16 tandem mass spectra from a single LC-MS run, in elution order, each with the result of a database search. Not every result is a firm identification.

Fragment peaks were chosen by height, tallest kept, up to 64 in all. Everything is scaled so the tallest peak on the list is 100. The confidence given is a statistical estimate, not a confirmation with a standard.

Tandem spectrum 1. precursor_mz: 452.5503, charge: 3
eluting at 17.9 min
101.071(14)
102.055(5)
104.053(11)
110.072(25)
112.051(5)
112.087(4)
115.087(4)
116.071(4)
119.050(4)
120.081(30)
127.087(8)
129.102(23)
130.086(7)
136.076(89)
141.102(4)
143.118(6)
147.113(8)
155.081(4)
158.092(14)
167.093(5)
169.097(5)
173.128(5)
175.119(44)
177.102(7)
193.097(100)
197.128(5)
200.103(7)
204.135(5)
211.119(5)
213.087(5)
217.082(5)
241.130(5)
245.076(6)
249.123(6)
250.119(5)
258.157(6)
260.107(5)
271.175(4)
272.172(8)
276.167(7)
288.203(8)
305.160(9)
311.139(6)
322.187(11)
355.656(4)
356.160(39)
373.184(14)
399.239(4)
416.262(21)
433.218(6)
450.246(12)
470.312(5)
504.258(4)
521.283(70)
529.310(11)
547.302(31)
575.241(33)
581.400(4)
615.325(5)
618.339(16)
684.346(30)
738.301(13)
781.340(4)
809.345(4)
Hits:
  TRN[Deamidated]SDYAMQLR | 0.99
Identified fragments: 136.076 imm. Y | 175.119 y1 | 356.160 b3-17 | 575.241 b5 | 547.302 y4 | 416.262 y3 | 618.339 y5 | 101.071 imm. Q | 373.184 b3 | 158.092 y1-17 | 738.301 b6 | 104.053 imm. M | 288.203 y2 | 258.157 b2 | 260.107 int MQ | 241.130 b2-17 | 112.087 imm. R-17 | 809.345 b7 | 271.175 y2-17 | 399.239 y3-17

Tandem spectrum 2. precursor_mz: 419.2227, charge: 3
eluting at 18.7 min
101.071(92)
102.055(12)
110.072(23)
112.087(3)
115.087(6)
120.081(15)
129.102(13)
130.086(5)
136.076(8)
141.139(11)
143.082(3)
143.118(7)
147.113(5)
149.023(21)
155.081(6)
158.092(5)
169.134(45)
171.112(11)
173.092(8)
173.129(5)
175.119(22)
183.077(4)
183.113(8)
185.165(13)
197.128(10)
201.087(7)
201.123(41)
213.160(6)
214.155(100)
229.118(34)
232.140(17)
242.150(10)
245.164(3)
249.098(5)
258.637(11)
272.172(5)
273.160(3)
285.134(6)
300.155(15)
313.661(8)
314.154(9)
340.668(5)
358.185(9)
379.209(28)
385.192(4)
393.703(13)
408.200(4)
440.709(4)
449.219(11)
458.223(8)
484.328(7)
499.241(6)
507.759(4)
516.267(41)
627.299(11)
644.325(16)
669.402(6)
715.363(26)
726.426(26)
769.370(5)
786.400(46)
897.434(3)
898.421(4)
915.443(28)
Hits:
  [Carbamidomethyl]-AIVEAAQHFGR | 0.70
  none of these | 0.30
Identified fragments: 214.155 a2 | 101.071 a1 | 786.400 y7 | 201.123 int VE-28 | 516.267 y4 | 229.118 int VE | 379.209 y3 | 915.443 y8 | 715.363 y6 | 110.072 imm. H | 175.119 y1 | 232.140 y2 | 644.325 y5 | 300.155 int VEA | 120.081 imm. F | 393.703 y7^2+ | 185.165 int IV-28 | 102.055 imm. E | 449.219 y8-18^2+ | 627.299 y5-17 | 258.637 y4^2+ | 242.150 b2 | 314.154 y5-17^2+ | 358.185 y6^2+ | 173.092 int EA-28 | 458.223 y8^2+ | 201.087 int EA | 213.160 int IV | 115.087 int AA-28 | 499.241 y4-17 | 285.134 int HF | 158.092 y1-17 | 769.370 y7-17 | 507.759 y9^2+ | 183.077 int EA-18 | 408.200 int AAQH | 385.192 y7-17^2+ | 898.421 y8-17 | 143.082 int AA | 897.434 y8-18 | 112.087 imm. R-17

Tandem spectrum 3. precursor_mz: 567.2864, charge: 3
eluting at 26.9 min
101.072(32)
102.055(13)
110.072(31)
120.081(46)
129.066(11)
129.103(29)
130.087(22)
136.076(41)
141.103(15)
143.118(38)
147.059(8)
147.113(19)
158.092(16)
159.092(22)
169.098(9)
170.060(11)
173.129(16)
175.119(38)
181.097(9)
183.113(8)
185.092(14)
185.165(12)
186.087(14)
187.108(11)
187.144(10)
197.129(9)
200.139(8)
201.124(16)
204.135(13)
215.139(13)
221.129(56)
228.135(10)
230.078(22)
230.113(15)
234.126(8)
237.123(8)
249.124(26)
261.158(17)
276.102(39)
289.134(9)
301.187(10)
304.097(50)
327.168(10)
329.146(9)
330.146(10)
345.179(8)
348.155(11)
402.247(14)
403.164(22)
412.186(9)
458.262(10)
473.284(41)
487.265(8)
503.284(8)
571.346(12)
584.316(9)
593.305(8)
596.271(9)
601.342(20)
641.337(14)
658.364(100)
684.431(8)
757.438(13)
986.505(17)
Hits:
  TFYTTVGGDVGQANIR isolated at M+1 | 0.99
Identified fragments: 658.364 y6 | 221.129 a2 | 120.081 imm. F | 136.076 imm. Y | 473.284 y4 | 175.119 y1 | 101.072 imm. Q | 249.124 b2 | 230.078 int GGD | 601.342 y5 | 986.505 y10 | 158.092 y1-17 | 641.337 y6-17 | 402.247 y3 | 757.438 y7 | 329.146 int VGGD | 584.316 y5-17 | 412.186 b3 | 596.271 b5-18

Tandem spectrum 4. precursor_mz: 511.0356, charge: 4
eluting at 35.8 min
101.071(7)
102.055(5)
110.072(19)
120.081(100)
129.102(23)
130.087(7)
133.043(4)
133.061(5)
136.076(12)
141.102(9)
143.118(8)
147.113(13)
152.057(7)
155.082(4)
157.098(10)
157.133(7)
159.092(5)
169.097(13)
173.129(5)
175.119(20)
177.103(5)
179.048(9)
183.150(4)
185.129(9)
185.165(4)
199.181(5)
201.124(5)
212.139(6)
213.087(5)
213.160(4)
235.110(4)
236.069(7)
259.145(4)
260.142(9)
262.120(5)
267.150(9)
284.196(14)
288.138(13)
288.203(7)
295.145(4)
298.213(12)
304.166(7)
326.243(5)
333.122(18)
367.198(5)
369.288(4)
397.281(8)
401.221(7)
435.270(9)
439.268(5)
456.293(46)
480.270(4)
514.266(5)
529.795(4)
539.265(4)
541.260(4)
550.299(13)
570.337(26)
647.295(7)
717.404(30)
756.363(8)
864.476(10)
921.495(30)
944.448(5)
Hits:
  KYKEEIVPALINQFGYK isolated at M+1 | 0.70
  none of these | 0.30
Identified fragments: 120.081 imm. F | 129.102 y1-18 | 147.113 y1 | 136.076 imm. Y | 298.213 int ALI | 756.363 y6 | 101.071 imm. Q | 130.087 y1-17 | 102.055 imm. E | 514.266 y4 | 367.198 y3 | 529.795 b9^2+

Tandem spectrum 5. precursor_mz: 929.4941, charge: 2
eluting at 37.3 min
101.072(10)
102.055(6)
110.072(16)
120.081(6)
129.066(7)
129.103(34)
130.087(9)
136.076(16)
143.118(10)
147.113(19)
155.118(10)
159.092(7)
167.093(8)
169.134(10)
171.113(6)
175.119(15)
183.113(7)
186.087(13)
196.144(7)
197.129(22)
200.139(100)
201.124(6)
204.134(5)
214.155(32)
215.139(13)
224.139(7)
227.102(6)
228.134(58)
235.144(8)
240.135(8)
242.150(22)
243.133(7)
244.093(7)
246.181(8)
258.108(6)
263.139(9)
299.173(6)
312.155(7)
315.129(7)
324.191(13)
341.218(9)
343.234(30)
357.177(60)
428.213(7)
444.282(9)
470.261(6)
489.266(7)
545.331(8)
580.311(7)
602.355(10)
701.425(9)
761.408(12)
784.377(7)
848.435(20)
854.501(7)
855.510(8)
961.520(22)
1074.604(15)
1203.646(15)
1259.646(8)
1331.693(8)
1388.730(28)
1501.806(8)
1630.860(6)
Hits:
  [Carbamidomethyl]-GIEIGQEILSSETTPVK | 0.70
  none of these | 0.30
Identified fragments: 200.139 a2 | 357.177 b3 | 228.134 b2 | 129.103 y1-18 | 343.234 y3 | 1388.730 y13 | 961.520 y9 | 197.129 int PV | 848.435 y8 | 147.113 y1 | 1203.646 y11 | 1074.604 y10 | 186.087 int GQ | 215.139 int IE-28 | 761.408 y7 | 143.118 int IG-28 | 101.072 imm. Q | 169.134 int PV-28 | 130.087 y1-17 | 444.282 y4 | 545.331 y5 | 1331.693 y12 | 1501.806 y14 | 246.181 y2 | 428.213 int EIGQ | 784.377 b7 | 183.113 int LS-18 | 243.133 int IE | 315.129 int GQE | 470.261 b4 | 102.055 imm. E | 1630.860 y15 | 201.124 int LS | 258.108 int QE | 171.113 int IG | 299.173 int IGQ

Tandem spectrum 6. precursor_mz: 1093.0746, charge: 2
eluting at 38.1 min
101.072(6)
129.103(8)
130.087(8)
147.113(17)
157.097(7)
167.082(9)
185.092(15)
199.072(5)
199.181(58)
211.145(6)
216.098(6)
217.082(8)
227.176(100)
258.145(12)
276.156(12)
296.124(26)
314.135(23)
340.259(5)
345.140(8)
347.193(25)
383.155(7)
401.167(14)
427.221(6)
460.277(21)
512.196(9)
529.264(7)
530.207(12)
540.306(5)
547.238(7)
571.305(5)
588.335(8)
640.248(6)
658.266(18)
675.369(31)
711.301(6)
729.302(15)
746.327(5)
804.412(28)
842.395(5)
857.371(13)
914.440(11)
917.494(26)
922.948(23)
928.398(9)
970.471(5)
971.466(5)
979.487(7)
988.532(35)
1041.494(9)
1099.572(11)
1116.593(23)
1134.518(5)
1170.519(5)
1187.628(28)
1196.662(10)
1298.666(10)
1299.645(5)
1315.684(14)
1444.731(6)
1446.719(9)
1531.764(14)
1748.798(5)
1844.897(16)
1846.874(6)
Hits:
  LLLPSESEQAQALESQLAEK isolated at M+1 | 0.99
Identified fragments: 227.176 b2 | 199.181 a2 | 988.532 y9 | 675.369 y6 | 1187.628 y11 | 804.412 y7 | 917.494 y8 | 296.124 int PSE-18 | 347.193 y3 | 922.948 y17^2+ | 314.135 int PSE | 1116.593 y10 | 460.277 y4 | 658.266 int PSESEQ | 147.113 y1 | 1844.897 y17 | 185.092 int PS | 401.167 int PSES | 1531.764 y14 | 1315.684 y12 | 276.156 y2 | 530.207 int PSESE | 258.145 y2-18 | 914.440 y17-17^2+ | 1099.572 y10-17 | 1298.666 y12-17 | 167.082 int PS-18 | 345.140 int SEQ | 130.087 y1-17 | 588.335 y5 | 129.103 y1-18 | 217.082 int SE | 979.487 y18^2+ | 157.097 int PS-28 | 1444.731 y13 | 427.221 int LPSE | 216.098 int SQ | 101.072 imm. Q | 211.145 int LP | 340.259 b3 | 199.072 int SE-18 | 571.305 y5-17

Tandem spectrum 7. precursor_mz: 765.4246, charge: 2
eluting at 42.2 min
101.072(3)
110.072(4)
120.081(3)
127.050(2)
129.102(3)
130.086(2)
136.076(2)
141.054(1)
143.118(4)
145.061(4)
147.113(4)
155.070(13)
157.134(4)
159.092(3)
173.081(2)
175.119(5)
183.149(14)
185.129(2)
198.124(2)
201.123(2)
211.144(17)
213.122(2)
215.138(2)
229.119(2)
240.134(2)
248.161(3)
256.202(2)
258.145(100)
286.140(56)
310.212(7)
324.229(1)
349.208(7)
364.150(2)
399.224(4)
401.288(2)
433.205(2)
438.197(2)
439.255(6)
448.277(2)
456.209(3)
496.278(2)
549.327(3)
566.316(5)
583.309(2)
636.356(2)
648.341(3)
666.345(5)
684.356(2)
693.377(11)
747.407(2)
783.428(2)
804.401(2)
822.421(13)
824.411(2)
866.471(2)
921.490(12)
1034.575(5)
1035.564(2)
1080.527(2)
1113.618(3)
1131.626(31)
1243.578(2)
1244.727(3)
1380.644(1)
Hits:
  [Carbamidomethyl]-DLLPLVEGSTVTTK | 0.65
  D[Carbamidomethyl]LLPLVEGSTVTTK | 0.05
  none of these | 0.30
Positional isomers that this scan does not fully resolve.
Identified fragments (top candidate): 258.145 a2 | 286.140 b2 | 1131.626 y11 | 211.144 int LP | 183.149 int LP-28 | 822.421 y8 | 921.490 y9 | 693.377 y7 | 349.208 y3 | 310.212 int PLV | 439.255 int PLVE | 566.316 y11^2+ | 1034.575 y10 | 399.224 b3 | 145.061 a1 | 147.113 y1 | 129.102 y1-18 | 549.327 y5 | 1113.618 y11-18 | 248.161 y2 | 636.356 y6 | 201.123 int TV | 448.277 y4 | 496.278 b4 | 229.119 int VE | 583.309 int PLVEGS | 130.086 y1-17 | 324.229 int LLP

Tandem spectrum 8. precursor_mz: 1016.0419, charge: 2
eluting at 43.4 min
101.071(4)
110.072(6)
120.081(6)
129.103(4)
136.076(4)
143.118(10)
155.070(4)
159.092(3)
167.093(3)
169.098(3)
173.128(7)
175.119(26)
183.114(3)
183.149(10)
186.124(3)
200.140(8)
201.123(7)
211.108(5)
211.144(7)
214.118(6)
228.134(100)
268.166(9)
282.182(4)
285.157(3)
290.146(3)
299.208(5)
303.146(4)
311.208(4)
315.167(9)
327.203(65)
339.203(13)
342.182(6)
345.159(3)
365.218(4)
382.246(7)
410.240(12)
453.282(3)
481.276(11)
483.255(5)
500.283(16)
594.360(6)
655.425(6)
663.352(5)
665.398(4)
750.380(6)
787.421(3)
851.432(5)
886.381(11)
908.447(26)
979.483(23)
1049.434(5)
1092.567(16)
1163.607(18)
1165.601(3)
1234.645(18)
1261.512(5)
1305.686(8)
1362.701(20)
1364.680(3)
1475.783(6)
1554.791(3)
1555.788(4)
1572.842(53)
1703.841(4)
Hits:
  LNVMPLGAAALAGTSYPIDR isolated at M+1 | 0.95
Identified fragments: 228.134 b2 | 327.203 b3 | 1572.842 y16 | 175.119 y1 | 908.447 y8 | 979.483 y9 | 1362.701 y14 | 1234.645 y12 | 1163.607 y11 | 500.283 y4 | 1092.567 y10 | 339.203 int PLGA | 410.240 int PLGAA | 481.276 int PLGAAA | 183.149 int PL-28 | 268.166 int PLG | 1305.686 y13 | 200.140 a2 | 211.144 int PL | 214.118 int NV | 750.380 y6 | 1475.783 y15 | 211.108 b2-17 | 483.255 y4-17 | 663.352 y5 | 851.432 y7 | 299.208 a3 | 136.076 imm. Y | 186.124 int NV-28 | 345.159 int NVM | 290.146 y2

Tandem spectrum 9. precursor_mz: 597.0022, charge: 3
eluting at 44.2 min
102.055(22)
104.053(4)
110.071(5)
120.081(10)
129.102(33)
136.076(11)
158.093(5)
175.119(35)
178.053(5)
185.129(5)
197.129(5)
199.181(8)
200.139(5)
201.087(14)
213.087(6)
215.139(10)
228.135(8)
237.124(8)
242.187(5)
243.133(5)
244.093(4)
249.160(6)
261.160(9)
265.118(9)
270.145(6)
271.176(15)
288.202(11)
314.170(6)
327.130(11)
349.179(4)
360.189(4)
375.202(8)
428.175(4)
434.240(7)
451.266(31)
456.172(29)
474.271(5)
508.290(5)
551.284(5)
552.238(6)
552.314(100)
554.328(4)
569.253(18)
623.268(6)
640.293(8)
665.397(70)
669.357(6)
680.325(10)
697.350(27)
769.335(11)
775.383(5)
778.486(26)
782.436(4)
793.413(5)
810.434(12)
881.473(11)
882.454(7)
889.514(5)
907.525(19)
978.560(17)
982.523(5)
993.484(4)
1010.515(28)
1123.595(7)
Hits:
  KLPDNELAELITYIR isolated at M+1 | 0.99
Identified fragments: 552.314 y4 | 665.397 y5 | 175.119 y1 | 451.266 y3 | 456.172 int PDNE | 1010.515 b9 | 697.350 b6 | 778.486 y6 | 102.055 imm. E | 907.525 y7 | 569.253 int PDNEL | 978.560 y8 | 271.176 y2-17 | 201.087 int AE | 810.434 b7 | 288.202 y2 | 881.473 b8 | 136.076 imm. Y | 327.130 int PDN | 215.139 int IT | 680.325 b6-17 | 265.118 int TY | 237.124 int TY-28 | 640.293 int PDNELA | 1123.595 b10 | 434.240 y3-17 | 213.087 int PD | 314.170 int ELA | 669.357 a6 | 889.514 y7-18 | 551.284 b5-17 | 793.413 b7-17 | 158.093 y1-17 | 242.187 b2 | 185.129 int LA | 982.523 a9 | 243.133 int EL | 197.129 int IT-18 | 349.179 b6^2+ | 993.484 b9-17 | 782.436 a7 | 244.093 int NE

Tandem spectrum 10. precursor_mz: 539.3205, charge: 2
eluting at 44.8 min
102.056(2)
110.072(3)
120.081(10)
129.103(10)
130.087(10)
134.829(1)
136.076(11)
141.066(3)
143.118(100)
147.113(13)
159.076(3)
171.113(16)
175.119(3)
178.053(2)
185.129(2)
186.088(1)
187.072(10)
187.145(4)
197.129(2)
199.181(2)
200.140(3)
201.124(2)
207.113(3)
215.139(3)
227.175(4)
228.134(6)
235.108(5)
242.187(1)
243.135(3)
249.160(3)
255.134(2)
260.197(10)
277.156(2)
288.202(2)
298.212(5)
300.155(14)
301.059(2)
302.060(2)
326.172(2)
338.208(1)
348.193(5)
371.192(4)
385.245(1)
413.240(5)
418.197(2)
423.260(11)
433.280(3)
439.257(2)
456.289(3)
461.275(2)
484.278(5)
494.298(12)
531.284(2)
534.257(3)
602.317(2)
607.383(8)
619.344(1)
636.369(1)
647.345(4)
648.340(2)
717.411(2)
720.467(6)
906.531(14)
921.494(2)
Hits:
  GIGELLAYLK isolated at M+1 | 0.99
Identified fragments: 143.118 a2 | 171.113 b2 | 300.155 int IGE | 906.531 y8 | 147.113 y1 | 494.298 y4 | 136.076 imm. Y | 423.260 y3 | 129.103 y1-18 | 260.197 y2 | 187.072 int GE | 130.087 y1-17 | 607.383 y5 | 228.134 b3 | 720.467 y6 | 348.193 int LAY | 298.212 int LLA | 235.108 int AY | 413.240 int IGEL | 227.175 int LL | 159.076 int GE-28 | 243.135 int EL | 215.139 int EL-28 | 249.160 int YL-28 | 200.140 a3 | 207.113 int AY-28 | 461.275 int LLAY | 277.156 int YL | 199.181 int LL-28 | 185.129 int LA | 102.056 imm. E | 242.187 y2-18 | 636.369 b7-18

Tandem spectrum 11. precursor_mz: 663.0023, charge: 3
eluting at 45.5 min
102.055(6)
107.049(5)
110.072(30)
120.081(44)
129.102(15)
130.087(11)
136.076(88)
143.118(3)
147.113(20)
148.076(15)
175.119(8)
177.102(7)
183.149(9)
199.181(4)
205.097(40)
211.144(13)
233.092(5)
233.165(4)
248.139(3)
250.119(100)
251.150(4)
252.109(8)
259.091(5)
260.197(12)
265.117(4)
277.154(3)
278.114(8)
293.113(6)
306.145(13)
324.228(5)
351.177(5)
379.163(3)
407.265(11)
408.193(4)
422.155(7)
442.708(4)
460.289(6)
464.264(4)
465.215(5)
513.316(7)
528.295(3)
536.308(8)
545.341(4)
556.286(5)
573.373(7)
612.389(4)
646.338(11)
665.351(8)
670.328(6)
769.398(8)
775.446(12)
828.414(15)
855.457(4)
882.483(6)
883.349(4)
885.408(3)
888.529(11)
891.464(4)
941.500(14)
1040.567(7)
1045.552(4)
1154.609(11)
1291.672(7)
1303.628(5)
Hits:
  [Carbamidomethyl]-GYTGFIHNVLYEEFLK | 0.75
  none of these | 0.25
Identified fragments: 250.119 a2 | 136.076 imm. Y | 120.081 imm. F | 205.097 int GF | 110.072 imm. H | 147.113 y1 | 129.102 y1-18 | 828.414 y6 | 941.500 y7 | 306.145 int TGF | 260.197 y2 | 1154.609 y9 | 407.265 y3 | 130.087 y1-17 | 646.338 y10^2+ | 252.109 int HN | 278.114 b2 | 536.308 y4 | 665.351 y5 | 1291.672 y10 | 177.102 int GF-28 | 422.155 int YEE | 1040.567 y8 | 293.113 int YE | 102.055 imm. E | 351.177 int HNV | 465.215 b8-18^2+ | 259.091 int EE | 251.150 int IH | 265.117 int YT | 408.193 b7-18^2+ | 464.264 int IHNV | 855.457 y14^2+ | 379.163 b3 | 277.154 int LY

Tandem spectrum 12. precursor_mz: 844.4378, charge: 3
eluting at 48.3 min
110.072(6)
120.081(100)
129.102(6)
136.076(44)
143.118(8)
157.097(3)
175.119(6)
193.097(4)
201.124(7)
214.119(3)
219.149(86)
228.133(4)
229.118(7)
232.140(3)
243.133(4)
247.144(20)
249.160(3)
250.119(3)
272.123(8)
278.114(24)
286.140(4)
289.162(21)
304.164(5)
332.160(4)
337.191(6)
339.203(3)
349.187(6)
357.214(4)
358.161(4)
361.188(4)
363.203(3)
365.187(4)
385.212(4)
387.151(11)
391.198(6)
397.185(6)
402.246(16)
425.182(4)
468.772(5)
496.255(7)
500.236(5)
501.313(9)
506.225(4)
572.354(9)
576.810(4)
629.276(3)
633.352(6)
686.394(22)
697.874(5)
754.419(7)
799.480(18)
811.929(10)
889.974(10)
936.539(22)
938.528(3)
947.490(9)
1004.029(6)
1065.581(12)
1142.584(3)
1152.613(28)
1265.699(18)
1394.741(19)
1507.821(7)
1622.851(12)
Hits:
  FVGGYLDGVDIELSEHLNAVIGGR isolated at M+1 | 0.99
Identified fragments: 120.081 imm. F | 219.149 a2 | 136.076 imm. Y | 1152.613 y11 | 278.114 int GGY | 686.394 y7 | 936.539 y9 | 289.162 y3 | 247.144 b2 | 1394.741 y13 | 799.480 y8 | 1265.699 y12 | 402.246 y4 | 1622.851 y15 | 1065.581 y10 | 387.151 int DGVD | 811.929 y15^2+ | 889.974 y17^2+ | 947.490 y18^2+ | 572.354 y6 | 501.313 y5 | 272.123 int DGV | 201.124 int LS | 1507.821 y14 | 229.118 int LD | 754.419 y14^2+ | 175.119 y1 | 110.072 imm. H | 633.352 y12^2+ | 1004.029 y19^2+ | 391.198 int GGYL | 129.102 int VG-28 | 304.164 b3 | 468.772 y9^2+ | 697.874 y13^2+ | 286.140 int LDG | 358.161 int DIE | 228.133 int LN | 361.188 b4 | 243.133 int IE | 576.810 y11^2+ | 1142.584 y22^2+ | 214.119 int VGG | 157.097 int VG | 232.140 y2

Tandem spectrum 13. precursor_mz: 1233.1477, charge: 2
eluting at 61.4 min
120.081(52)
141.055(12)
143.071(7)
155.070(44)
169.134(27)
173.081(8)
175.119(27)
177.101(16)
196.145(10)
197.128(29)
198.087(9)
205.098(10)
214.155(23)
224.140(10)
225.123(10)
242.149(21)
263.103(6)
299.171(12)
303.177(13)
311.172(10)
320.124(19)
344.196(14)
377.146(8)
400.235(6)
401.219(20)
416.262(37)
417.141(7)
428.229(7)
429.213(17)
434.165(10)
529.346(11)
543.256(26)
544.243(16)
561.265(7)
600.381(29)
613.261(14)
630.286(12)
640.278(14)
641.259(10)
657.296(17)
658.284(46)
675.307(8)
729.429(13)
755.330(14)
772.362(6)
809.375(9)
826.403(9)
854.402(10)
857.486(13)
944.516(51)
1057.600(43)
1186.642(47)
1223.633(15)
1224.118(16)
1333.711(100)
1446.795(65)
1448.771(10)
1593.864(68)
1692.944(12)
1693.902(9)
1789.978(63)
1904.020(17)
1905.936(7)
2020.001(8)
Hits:
  QLGFDNPVFLFELSQEAILQR isolated at M+1 | 0.99
Identified fragments: 1333.711 y11 | 1593.864 y13 | 1446.795 y12 | 1789.978 y15 | 120.081 imm. F | 944.516 y8 | 1186.642 y10 | 658.284 b6-17 | 1057.600 y9 | 416.262 y3 | 600.381 y5 | 197.128 int PV | 175.119 y1 | 169.134 int PV-28 | 543.256 b5-18 | 214.155 a2 | 242.149 b2 | 320.124 int GFD | 429.213 b4-17 | 657.296 b6-18 | 1904.020 y16 | 177.101 int GF-28 | 544.243 b5-17 | 1223.633 p-18^2+ | 344.196 int PVF | 755.330 b7-17 | 729.429 y6 | 857.486 y7 | 303.177 y2 | 1692.944 y14 | 299.171 b3 | 529.346 y4 | 434.165 int GFDN | 311.172 int NPV | 854.402 b8-17 | 224.140 b2-18 | 225.123 b2-17 | 205.098 int GF | 377.146 int FDN | 675.307 b6 | 561.265 b5 | 428.229 b4-18 | 772.362 b7 | 263.103 int FD

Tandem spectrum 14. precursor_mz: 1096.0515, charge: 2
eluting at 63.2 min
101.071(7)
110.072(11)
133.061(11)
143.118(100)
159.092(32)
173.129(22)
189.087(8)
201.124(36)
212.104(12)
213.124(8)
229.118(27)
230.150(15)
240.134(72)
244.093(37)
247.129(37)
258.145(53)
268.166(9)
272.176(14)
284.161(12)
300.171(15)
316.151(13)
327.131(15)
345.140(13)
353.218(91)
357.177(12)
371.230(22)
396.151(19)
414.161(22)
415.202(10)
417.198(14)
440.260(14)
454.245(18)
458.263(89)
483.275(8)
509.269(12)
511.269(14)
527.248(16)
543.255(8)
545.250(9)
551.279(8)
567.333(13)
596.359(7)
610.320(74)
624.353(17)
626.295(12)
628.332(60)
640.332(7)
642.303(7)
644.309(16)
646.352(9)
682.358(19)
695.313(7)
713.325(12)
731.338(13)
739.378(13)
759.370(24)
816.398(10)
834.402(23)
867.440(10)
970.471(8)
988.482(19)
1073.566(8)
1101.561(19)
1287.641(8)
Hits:
  [Carbamidomethyl]-ISLSSTMGPGLWIDQTSIDI | 0.40
  none of these | 0.60
Identified fragments: 143.118 a1 | 353.218 b3-18 | 458.263 b4 | 240.134 b2-18 | 628.332 b6-18 | 258.145 b2 | 244.093 int DQ | 247.129 y2 | 201.124 int SL | 159.092 imm. W | 229.118 y2-18 | 759.370 b7-18 | 834.402 b8 | 173.129 int SL-28 | 371.230 b3 | 1101.561 b11 | 988.482 b10 | 682.358 int PGLWID | 454.245 int PGLW | 300.171 int LW | 327.131 int DQT-18 | 230.150 a2 | 417.198 int TSID | 272.176 int LW-28 | 316.151 int SID | 567.333 int PGLWI | 345.140 int DQT | 357.177 int IDQ | 212.104 int GPG | 816.398 b8-18 | 268.166 int PGL | 1073.566 a11 | 1287.641 b12 | 189.087 int ST | 970.471 b10-18 | 543.255 int WIDQ | 101.071 imm. Q

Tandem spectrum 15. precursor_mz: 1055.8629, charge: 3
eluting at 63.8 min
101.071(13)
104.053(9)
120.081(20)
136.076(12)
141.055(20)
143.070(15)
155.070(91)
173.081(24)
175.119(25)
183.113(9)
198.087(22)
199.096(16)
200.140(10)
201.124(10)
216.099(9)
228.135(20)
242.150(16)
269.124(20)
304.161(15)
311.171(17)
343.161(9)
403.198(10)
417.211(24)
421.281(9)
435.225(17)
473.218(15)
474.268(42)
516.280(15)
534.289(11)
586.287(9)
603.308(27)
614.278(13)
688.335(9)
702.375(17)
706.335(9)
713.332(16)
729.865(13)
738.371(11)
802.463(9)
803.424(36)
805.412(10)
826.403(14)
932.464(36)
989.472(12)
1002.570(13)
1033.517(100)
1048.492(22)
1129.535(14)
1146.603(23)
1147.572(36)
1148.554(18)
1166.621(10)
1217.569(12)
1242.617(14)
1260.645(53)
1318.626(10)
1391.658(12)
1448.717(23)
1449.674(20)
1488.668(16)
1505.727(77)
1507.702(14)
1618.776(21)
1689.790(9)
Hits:
  YGLTVGDVQDVIQSAIGGMNITETVEGLER isolated at M+1 | 0.99
Identified fragments: 1033.517 y9 | 1505.727 y14 | 1260.645 b12 | 474.268 y4 | 932.464 y8 | 803.424 y7 | 1147.572 b11 | 603.308 y5 | 175.119 y1 | 417.211 b4-18 | 1448.717 y13 | 1146.603 y10 | 1048.492 b10 | 198.087 int QS-18 | 228.135 int VQ | 702.375 y6 | 435.225 b4 | 242.150 int IQ | 304.161 y2 | 516.280 b5-18 | 1129.535 b11-18 | 1242.617 b12-18 | 101.071 imm. Q | 1391.658 y12 | 136.076 imm. Y | 534.289 b5 | 805.412 b8 | 200.140 int VQ-28 | 201.124 int TV | 183.113 int TV-18 | 343.161 int DVQ | 706.335 b7 | 216.099 int QS | 688.335 b7-18 | 104.053 imm. M | 586.287 y5-17

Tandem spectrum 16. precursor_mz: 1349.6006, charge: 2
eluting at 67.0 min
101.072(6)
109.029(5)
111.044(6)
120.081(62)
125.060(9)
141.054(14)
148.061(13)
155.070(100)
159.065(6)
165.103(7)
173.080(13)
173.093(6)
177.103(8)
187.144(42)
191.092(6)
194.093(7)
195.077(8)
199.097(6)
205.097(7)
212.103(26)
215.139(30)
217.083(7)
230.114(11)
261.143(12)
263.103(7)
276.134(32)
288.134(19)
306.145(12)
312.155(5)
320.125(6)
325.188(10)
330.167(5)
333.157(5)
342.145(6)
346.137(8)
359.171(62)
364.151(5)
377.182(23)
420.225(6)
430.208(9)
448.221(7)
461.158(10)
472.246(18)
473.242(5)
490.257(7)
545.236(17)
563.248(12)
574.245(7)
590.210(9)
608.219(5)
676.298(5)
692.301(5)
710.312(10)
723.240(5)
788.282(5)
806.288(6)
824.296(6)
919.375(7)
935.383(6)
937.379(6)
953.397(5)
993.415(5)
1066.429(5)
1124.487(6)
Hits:
  GFTAADFGDAGLSEEDFDTLFQTIE isolated at M+2 | 0.90
Identified fragments: 120.081 imm. F | 359.171 b4-18 | 377.182 b4 | 288.134 b3-18 | 472.246 y4-18 | 545.236 b6-18 | 148.061 y1 | 261.143 y2 | 563.248 b6 | 306.145 b3 | 710.312 b7 | 430.208 b5-18 | 346.137 int FDT-18 | 177.103 a2 | 490.257 y4 | 448.221 b5 | 205.097 b2 | 320.125 int DFG | 935.383 b10-18 | 420.225 a5 | 101.072 imm. Q | 312.155 int LSE-18 | 364.151 int FDT | 330.167 int LSE | 692.301 b7-18 | 953.397 b10

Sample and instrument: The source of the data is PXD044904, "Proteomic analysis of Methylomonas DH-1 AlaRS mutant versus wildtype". Sample: Methylomonas sp. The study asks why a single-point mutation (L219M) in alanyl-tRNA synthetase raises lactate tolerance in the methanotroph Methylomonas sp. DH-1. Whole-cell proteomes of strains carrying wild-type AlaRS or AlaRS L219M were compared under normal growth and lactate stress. Conditions of this sample: strain: DH-1; material: cells; medium: nitrate mineral salts medium with 20% methane. The proteins had been digested by trypsin. Instrument and fragmentation method: Q Exactive Plus, HCD.